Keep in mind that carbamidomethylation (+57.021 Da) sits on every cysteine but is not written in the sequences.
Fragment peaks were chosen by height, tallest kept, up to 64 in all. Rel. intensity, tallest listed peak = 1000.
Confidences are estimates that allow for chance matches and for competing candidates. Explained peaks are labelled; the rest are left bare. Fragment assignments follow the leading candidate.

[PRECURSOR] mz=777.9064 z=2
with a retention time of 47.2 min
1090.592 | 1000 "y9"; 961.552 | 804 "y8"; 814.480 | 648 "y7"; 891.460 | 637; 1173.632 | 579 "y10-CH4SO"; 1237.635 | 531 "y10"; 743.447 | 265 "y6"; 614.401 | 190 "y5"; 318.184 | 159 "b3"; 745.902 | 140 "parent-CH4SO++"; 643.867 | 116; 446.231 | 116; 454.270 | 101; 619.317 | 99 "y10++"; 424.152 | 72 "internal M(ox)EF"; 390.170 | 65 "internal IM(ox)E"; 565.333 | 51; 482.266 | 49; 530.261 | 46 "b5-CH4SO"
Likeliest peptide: GFIM(ox)EFAENLVLR
Confidence: high
Competing matches: none found
Explained intensity: 81%; Bonds covered: 6 of 12; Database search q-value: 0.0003; Neutral mass: 1553.798 Da; Residues the ladder does not order: G1-I3, N9-R13

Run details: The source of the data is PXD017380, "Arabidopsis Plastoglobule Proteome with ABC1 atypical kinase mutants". The sample is from Arabidopsis thaliana. Peptides were produced with trypsin as the protease. Acquisition instrument: Q Exactive.